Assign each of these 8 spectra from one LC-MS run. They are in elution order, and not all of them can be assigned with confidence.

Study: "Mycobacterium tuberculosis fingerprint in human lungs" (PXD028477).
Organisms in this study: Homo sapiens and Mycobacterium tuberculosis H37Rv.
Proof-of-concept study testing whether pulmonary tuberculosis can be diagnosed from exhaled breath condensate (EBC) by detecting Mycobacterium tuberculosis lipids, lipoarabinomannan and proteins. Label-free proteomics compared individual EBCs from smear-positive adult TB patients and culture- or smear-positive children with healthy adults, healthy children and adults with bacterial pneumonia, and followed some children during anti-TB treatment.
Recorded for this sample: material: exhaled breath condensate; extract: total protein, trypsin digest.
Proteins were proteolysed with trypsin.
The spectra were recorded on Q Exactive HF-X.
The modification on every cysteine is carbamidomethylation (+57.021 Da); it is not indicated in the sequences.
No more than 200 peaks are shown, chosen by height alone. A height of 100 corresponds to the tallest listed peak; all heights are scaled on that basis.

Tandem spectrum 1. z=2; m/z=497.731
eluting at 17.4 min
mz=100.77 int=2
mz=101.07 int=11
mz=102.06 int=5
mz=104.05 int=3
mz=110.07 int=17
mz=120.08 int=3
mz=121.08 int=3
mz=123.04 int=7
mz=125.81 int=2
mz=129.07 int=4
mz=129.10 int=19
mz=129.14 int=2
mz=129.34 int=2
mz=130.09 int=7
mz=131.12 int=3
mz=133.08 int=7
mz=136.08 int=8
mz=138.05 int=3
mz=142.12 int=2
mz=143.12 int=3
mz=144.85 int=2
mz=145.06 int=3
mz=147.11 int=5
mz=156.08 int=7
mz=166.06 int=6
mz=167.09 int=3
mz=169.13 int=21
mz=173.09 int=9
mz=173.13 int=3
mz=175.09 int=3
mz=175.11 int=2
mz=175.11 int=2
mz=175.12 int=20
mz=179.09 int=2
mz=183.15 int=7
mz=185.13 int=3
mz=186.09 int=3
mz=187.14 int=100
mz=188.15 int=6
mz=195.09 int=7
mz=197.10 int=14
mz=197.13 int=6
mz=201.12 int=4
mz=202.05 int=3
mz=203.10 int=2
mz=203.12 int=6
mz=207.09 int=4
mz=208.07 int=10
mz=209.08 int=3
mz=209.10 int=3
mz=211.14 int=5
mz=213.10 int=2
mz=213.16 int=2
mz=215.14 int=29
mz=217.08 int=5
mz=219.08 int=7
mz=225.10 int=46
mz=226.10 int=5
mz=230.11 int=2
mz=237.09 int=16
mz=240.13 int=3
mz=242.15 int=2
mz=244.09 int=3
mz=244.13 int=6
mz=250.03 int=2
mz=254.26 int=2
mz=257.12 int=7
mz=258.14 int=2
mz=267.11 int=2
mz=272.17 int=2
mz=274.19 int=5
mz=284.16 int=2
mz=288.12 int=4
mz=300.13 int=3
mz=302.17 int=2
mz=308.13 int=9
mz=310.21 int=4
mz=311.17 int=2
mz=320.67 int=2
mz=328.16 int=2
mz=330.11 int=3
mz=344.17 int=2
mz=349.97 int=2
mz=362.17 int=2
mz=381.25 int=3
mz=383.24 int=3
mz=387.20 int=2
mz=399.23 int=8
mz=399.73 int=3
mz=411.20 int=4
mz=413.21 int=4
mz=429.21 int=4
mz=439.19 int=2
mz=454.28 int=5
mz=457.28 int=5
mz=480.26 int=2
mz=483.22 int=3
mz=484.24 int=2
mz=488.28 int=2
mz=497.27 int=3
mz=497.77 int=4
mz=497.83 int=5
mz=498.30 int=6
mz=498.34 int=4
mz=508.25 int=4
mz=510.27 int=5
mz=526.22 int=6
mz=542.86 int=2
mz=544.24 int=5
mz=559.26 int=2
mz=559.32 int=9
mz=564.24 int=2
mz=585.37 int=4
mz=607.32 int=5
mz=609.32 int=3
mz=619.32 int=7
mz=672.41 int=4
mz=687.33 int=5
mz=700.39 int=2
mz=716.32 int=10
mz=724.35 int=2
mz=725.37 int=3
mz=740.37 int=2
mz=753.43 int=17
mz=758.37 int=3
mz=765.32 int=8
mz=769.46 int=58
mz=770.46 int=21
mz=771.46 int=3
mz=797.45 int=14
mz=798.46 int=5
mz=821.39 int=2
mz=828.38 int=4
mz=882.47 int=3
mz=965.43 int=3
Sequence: TISEAGQAM(+15.99)A
Certainty: tentative, 40%
Peak labels: 237.09 -> y2, 308.13 -> y3, 564.24 -> y6, 215.14 -> b2, 302.17 -> b3, 687.33 -> b7, 758.37 -> b8, 173.09 -> y2-CH4SO, 219.08 -> y2-H2O, 244.13 -> y3-CH4SO, 429.21 -> y5-CH4SO, 716.32 -> y8-CH4SO, 197.13 -> b2-H2O, 284.16 -> b3-H2O, 484.24 -> b5-H2O, 187.14 -> a2, 257.12 -> internal-AGQ, 288.12 -> internal-SEA, 328.16 -> internal-AGQA, 101.07 -> immonium Q, 102.06 -> immonium E, 104.05 -> immonium M, 188.15 -> a2 isotope

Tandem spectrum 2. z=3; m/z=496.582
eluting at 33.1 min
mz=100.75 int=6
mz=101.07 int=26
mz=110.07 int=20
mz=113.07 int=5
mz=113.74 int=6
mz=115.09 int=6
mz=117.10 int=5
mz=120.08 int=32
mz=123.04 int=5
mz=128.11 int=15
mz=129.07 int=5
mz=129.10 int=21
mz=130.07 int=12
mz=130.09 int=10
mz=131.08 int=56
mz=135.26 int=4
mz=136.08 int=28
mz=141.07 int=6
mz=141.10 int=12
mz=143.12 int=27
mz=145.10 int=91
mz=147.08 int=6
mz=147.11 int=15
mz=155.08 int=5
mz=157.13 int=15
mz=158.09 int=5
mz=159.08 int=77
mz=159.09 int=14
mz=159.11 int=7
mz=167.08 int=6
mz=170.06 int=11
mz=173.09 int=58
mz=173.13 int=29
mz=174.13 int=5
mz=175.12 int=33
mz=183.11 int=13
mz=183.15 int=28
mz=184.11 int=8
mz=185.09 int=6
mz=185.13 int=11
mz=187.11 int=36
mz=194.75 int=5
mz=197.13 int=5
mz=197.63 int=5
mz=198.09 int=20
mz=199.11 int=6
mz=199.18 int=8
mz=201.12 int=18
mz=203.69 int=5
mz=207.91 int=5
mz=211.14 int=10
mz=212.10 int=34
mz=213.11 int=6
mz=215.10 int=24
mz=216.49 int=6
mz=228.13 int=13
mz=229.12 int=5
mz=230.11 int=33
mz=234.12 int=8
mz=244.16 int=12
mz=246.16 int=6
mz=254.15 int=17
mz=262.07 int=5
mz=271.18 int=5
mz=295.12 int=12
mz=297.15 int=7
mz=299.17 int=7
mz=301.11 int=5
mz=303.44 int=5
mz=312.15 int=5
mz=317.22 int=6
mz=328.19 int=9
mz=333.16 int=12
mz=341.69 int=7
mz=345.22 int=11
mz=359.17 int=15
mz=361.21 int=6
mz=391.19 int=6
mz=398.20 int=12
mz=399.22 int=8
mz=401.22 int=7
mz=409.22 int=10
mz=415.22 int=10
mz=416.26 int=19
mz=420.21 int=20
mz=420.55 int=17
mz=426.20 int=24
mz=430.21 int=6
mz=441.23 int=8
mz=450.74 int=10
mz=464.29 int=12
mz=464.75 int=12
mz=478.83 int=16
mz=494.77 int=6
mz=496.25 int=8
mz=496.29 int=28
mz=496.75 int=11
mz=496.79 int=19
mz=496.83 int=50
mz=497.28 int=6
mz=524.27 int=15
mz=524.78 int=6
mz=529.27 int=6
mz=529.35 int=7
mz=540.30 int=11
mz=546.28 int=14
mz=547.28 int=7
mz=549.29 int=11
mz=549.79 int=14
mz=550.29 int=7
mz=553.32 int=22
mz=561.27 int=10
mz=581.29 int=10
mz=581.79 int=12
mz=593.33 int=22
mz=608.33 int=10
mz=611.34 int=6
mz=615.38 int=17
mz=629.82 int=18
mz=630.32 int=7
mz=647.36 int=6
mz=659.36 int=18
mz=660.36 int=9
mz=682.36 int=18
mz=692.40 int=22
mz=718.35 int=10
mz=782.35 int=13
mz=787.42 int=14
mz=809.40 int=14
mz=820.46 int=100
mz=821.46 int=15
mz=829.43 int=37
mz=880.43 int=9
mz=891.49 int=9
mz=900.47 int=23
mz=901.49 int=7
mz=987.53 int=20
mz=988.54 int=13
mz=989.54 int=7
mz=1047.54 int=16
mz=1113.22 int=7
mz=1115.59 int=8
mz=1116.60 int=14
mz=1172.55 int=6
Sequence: SAAPNFAFEHAAVR
Certainty: fairly confident, 90%
Modifications: none; Chemical formula: C67H98N20O19; Calculated mass: 1486.7317 Da; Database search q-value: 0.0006; Cleavage: one end was not made by the enzyme
Peak labels: 175.12 -> y1, 345.22 -> y3, 416.26 -> y4, 553.32 -> y5, 682.36 -> y6, 341.69 -> y6²⁺, 829.43 -> y7, 415.22 -> y7²⁺, 900.47 -> y8, 450.74 -> y8²⁺, 1047.54 -> y9, 524.27 -> y9²⁺, 581.29 -> y10²⁺, 629.82 -> y11²⁺, 420.21 -> y11³⁺, 159.08 -> b2, 230.11 -> b3, 158.09 -> y1-NH3, 141.07 -> b2-H2O, 212.10 -> b3-H2O, 131.08 -> a2, 333.16 -> internal-NFA, 359.17 -> internal-PNF, 430.21 -> internal-APNF, 110.07 -> immonium H, 120.08 -> immonium F, 213.11 -> b3-H2O isotope, 420.55 -> y11³⁺ isotope, 524.78 -> y9²⁺ isotope, 581.79 -> y10²⁺ isotope, 630.32 -> y11²⁺ isotope

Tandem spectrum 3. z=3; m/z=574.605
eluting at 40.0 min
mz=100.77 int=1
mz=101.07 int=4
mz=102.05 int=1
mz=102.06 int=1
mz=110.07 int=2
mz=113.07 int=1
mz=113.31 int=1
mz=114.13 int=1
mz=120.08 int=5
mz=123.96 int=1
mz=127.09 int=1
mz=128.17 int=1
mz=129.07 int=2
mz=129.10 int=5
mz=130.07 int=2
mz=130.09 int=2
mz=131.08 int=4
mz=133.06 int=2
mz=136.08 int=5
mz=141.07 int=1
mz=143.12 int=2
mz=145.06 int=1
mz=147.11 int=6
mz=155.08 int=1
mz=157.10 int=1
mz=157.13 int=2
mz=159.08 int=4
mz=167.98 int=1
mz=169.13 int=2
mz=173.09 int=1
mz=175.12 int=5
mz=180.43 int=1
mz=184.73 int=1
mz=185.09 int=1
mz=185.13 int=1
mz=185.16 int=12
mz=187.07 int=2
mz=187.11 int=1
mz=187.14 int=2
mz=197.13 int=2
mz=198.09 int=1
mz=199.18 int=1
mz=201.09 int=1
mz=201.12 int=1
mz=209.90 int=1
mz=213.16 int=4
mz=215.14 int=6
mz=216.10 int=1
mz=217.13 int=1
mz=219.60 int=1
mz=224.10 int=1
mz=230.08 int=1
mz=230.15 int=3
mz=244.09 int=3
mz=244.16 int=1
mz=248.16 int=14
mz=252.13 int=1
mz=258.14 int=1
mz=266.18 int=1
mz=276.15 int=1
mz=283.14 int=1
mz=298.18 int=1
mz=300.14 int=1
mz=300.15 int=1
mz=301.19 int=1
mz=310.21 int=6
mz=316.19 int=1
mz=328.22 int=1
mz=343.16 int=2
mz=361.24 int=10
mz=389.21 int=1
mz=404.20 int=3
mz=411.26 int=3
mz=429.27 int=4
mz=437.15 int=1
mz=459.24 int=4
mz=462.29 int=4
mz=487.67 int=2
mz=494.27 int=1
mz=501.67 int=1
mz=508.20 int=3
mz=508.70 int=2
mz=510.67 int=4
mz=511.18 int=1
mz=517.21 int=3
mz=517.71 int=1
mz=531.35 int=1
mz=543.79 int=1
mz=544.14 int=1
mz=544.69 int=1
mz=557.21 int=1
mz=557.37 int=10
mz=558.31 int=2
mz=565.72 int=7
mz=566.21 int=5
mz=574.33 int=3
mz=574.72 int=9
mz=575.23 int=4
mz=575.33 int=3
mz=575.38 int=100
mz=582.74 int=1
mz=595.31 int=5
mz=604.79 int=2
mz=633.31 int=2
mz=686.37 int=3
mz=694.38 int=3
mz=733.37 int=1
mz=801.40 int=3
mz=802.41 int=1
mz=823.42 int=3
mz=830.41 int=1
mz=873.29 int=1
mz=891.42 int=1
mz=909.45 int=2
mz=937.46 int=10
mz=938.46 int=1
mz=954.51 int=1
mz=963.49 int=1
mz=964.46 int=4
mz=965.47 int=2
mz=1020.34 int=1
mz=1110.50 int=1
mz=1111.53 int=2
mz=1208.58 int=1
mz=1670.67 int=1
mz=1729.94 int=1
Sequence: ASGGPSGPFYDGAVFHR
Certainty: confident, 99%
Modifications: none; Chemical formula: C78H108N22O23; Calculated mass: 1720.7958 Da; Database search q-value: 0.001; Cleavage: one end was not made by the enzyme
Peak labels: 175.12 -> y1, 459.24 -> y3, 558.31 -> y4, 686.37 -> y6, 801.40 -> y7, 964.46 -> y8, 1111.53 -> y9, 1208.58 -> y10, 604.79 -> y10²⁺, 633.31 -> y11²⁺, 159.08 -> b2, 216.10 -> b3, 141.07 -> b2-H2O, 198.09 -> b3-H2O, 131.08 -> a2, 110.07 -> immonium H, 120.08 -> immonium F, 136.08 -> immonium Y, 802.41 -> y7 isotope, 965.47 -> y8 isotope

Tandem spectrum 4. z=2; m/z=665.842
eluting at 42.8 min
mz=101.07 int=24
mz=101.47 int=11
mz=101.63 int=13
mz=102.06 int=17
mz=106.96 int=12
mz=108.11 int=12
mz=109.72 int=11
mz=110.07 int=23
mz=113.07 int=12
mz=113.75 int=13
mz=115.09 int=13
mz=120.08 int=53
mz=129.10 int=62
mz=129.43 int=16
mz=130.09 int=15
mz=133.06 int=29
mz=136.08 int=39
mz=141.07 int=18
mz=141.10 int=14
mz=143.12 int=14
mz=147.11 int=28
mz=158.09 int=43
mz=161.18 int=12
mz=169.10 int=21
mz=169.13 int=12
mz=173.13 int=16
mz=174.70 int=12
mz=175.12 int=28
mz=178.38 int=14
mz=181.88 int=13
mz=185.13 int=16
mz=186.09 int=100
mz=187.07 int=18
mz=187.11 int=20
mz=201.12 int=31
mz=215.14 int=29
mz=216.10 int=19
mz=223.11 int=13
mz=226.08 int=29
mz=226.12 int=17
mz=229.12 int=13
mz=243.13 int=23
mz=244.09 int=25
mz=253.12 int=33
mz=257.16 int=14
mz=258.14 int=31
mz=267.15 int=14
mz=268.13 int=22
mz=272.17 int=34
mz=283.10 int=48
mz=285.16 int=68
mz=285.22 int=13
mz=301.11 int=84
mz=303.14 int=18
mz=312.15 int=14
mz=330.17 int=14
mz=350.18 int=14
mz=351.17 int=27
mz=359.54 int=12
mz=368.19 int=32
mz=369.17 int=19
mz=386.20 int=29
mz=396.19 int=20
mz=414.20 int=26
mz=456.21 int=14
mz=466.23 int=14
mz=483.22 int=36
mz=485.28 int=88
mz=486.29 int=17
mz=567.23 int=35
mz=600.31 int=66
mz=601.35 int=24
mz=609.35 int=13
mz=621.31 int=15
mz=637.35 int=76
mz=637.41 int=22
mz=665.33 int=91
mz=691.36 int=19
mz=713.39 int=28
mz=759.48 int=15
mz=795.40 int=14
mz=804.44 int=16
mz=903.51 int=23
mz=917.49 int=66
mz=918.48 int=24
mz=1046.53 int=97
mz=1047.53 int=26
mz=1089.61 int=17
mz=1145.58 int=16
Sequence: NAVEGFLN(+0.98)NVPR
Certainty: confident, 98%
Modifications: deamidation on N8; Chemical formula: C58H91N17O19; Calculated mass: 1329.6677 Da; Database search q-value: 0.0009
Peak labels: 175.12 -> y1, 272.17 -> y2, 485.28 -> y4, 600.31 -> y5, 713.39 -> y6, 917.49 -> y8, 1046.53 -> y9, 186.09 -> b2, 285.16 -> b3, 414.20 -> b4, 267.15 -> b3-H2O, 268.13 -> b3-NH3, 396.19 -> b4-H2O, 158.09 -> a2, 257.16 -> a3, 386.20 -> a4, 102.06 -> immonium E, 120.08 -> immonium F, 486.29 -> y4 isotope, 918.48 -> y8 isotope, 1047.53 -> y9 isotope

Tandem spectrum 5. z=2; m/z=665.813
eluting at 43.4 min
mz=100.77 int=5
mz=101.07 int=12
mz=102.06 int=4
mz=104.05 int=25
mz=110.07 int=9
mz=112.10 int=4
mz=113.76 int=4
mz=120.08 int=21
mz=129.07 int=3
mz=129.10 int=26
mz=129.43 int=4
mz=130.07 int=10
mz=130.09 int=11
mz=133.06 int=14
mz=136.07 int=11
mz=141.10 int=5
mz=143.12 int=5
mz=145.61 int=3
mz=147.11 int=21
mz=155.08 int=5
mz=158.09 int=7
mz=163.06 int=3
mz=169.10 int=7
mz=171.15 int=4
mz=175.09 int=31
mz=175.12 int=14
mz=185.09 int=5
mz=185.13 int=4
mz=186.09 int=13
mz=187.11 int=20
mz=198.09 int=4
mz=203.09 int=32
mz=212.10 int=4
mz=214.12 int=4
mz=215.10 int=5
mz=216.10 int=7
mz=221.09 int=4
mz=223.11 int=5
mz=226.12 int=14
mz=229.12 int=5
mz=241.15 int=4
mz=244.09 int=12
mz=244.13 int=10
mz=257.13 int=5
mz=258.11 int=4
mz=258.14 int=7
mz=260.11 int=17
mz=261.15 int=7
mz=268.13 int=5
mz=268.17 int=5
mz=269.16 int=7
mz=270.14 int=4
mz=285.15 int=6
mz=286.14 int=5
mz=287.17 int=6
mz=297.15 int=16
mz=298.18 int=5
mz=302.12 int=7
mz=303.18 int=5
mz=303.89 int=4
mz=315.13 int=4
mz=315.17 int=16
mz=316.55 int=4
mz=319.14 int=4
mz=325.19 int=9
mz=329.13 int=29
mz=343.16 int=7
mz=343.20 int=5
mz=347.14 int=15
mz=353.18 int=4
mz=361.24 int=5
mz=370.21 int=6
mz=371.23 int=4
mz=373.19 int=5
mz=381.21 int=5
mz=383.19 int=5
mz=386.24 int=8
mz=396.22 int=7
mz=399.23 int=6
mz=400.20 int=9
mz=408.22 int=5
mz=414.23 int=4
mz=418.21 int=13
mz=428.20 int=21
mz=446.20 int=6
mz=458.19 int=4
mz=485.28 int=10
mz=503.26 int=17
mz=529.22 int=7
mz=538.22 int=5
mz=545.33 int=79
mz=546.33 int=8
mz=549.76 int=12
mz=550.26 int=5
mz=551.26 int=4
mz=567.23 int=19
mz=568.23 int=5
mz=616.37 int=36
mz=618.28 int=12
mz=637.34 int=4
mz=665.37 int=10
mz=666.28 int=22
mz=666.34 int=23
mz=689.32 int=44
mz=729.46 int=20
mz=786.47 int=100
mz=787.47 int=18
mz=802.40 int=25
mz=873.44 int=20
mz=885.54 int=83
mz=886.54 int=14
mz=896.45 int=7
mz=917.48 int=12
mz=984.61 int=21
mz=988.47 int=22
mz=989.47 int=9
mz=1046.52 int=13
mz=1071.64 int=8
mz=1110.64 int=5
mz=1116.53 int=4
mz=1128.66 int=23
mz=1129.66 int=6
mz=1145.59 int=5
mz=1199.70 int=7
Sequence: N(+0.98)VQDAIADAEQR
Certainty: confident, 98%
Modifications: deamidation on N1; Chemical formula: C53H87N17O23; Calculated mass: 1329.6161 Da; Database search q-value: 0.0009
Peak labels: 175.12 -> y1, 303.18 -> y2, 503.26 -> y4, 618.28 -> y5, 689.32 -> y6, 802.40 -> y7, 873.44 -> y8, 988.47 -> y9, 1116.53 -> y10, 215.10 -> b2, 343.16 -> b3, 458.19 -> b4, 529.22 -> b5, 158.09 -> y1-NH3, 549.76 -> y10-H2O²⁺, 187.11 -> a2, 315.17 -> a3, 101.07 -> immonium Q, 102.06 -> immonium E, 550.26 -> y10-H2O²⁺ isotope, 989.47 -> y9 isotope

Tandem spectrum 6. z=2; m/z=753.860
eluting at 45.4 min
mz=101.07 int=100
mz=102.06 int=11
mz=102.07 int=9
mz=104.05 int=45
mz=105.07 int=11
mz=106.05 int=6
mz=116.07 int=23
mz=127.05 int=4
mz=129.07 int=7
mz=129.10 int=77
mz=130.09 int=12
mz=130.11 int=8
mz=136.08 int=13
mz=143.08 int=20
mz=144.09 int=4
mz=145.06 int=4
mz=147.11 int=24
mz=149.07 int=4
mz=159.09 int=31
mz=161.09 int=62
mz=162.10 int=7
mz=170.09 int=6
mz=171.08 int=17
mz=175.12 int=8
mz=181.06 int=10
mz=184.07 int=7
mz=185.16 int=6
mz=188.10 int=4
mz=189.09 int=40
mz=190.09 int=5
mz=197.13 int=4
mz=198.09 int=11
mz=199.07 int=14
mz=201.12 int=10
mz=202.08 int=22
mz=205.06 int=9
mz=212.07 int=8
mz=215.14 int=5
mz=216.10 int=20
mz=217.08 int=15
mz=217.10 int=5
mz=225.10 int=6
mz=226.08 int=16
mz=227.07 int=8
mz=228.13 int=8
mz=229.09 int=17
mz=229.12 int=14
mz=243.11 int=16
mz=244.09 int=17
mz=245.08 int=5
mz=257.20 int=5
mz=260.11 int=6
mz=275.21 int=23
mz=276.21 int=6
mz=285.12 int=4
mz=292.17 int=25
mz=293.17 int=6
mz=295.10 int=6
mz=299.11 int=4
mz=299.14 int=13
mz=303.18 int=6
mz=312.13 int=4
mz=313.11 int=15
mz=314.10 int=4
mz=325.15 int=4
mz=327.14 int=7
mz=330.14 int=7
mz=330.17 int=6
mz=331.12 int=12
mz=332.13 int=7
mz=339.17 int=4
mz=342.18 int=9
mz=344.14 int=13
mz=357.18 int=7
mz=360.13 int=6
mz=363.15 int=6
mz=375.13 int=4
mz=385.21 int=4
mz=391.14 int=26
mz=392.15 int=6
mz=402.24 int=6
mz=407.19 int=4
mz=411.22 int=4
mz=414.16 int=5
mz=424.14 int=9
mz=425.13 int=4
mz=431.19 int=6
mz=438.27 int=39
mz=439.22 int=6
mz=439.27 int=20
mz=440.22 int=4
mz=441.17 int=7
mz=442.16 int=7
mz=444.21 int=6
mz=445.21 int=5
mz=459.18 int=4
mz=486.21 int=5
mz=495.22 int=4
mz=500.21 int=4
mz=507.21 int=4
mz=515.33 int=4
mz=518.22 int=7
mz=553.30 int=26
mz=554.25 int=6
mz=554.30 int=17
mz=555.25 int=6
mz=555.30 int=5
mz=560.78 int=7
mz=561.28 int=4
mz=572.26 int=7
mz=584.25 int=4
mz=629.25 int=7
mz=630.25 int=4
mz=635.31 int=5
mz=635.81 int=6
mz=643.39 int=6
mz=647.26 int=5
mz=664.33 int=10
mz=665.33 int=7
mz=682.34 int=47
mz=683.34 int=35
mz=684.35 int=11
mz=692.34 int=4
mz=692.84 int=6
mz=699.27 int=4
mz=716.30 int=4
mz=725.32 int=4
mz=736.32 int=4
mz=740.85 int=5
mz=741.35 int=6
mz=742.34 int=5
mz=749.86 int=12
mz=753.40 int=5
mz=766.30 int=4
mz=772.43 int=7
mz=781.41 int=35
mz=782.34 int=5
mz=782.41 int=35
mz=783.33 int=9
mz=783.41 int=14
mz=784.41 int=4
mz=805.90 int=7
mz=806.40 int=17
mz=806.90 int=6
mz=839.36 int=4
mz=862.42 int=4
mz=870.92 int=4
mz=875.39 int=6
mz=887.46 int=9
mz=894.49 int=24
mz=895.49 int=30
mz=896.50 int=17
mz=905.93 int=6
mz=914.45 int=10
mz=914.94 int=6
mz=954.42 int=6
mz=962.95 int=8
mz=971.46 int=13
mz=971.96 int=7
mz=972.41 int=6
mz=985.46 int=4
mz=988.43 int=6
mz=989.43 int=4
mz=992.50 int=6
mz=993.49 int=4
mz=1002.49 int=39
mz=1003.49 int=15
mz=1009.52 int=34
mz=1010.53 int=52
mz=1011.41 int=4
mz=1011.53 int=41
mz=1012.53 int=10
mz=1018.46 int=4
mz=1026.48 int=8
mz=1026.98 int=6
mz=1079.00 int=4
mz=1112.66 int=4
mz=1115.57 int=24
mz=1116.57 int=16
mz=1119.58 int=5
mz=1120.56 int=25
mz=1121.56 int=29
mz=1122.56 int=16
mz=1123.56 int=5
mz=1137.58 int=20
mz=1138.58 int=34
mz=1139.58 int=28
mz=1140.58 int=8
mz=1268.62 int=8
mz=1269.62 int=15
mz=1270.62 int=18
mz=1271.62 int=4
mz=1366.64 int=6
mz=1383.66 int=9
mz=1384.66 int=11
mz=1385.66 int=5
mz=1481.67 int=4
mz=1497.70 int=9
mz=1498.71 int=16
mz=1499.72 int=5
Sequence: M(+15.99)GWIDDEQLVQR with an M+1 precursor
Certainty: fairly confident, 85%
Modifications: oxidation on M1; Chemical formula: C64H100N18O22S; Calculated mass: 1504.6980 Da; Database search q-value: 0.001
Peak labels: 175.12 -> y1, 303.18 -> y2, 402.24 -> y3, 515.33 -> y4, 643.39 -> y5, 772.43 -> y6, 887.46 -> y7, 1002.49 -> y8, 1115.57 -> y9, 205.06 -> b2, 391.14 -> b3, 985.46 -> y8-NH3, 327.14 -> b3-CH4SO, 486.21 -> b4-H2O, 363.15 -> a3, 101.07 -> immonium Q, 102.06 -> immonium E, 104.05 -> immonium M, 159.09 -> immonium W, 102.07 -> immonium Q isotope, 392.15 -> b3 isotope, 1003.49 -> y8 isotope, 1116.57 -> y9 isotope

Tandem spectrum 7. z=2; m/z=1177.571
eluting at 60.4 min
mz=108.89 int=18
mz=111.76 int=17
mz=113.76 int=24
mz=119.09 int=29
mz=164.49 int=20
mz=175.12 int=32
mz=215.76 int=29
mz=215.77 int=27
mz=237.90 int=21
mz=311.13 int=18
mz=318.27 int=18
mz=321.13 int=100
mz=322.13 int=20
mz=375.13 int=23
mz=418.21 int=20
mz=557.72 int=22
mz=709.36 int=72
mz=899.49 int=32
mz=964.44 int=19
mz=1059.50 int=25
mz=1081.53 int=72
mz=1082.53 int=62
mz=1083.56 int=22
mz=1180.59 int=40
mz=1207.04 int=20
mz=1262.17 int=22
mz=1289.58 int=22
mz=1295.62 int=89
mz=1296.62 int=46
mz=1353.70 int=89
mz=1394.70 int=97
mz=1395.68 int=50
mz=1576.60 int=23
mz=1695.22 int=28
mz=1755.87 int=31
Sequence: LENNEFNVVDVGSLN(+0.98)GTYVNR
Certainty: fairly confident, 85%
Modifications: deamidation on N15; Chemical formula: C101H156N28O37; Calculated mass: 2353.1186 Da; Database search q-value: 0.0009
Peak labels: 175.12 -> y1, 709.36 -> y6, 1081.53 -> y10, 1180.59 -> y11, 1295.62 -> y12, 1394.70 -> y13, 1059.50 -> b9, 1082.53 -> y10 isotope, 1296.62 -> y12 isotope

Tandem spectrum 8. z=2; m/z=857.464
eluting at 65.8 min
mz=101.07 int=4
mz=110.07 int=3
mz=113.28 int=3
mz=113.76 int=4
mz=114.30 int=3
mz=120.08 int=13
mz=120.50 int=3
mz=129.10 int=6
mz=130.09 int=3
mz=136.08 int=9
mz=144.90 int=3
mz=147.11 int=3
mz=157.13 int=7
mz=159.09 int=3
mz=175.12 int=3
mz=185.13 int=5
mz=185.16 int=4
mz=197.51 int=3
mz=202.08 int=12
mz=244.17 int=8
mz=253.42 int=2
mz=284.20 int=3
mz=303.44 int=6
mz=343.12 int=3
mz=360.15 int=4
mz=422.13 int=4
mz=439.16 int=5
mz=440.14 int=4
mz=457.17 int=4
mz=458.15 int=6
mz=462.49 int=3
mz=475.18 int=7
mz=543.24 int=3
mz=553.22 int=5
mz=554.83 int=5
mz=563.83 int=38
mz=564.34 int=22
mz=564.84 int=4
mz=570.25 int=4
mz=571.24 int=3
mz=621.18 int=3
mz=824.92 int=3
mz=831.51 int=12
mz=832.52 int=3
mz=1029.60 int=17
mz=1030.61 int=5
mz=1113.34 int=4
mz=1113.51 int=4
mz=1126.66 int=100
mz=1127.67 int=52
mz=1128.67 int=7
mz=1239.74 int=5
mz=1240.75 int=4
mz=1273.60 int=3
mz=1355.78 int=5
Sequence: NSGTDLPPTPISVIFR
Certainty: fairly confident, 90%
Modifications: none; Chemical formula: C77H124N20O24; Calculated mass: 1712.9097 Da; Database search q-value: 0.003; Cleavage: one end was not made by the enzyme
Peak labels: 175.12 -> y1, 831.51 -> y7, 1029.60 -> y9, 1126.66 -> y10, 563.83 -> y10²⁺, 1239.74 -> y11, 202.08 -> b2, 360.15 -> b4, 475.18 -> b5, 554.83 -> y10-H2O²⁺, 343.12 -> b4-NH3, 457.17 -> b5-H2O, 458.15 -> b5-NH3, 570.25 -> b6-H2O, 571.24 -> b6-NH3, 120.08 -> immonium F, 564.34 -> y10²⁺ isotope, 564.84 -> y10²⁺ 2nd isotope, 832.52 -> y7 isotope, 1030.61 -> y9 isotope, 1127.67 -> y10 isotope, 1128.67 -> y10 2nd isotope, 1240.75 -> y11 isotope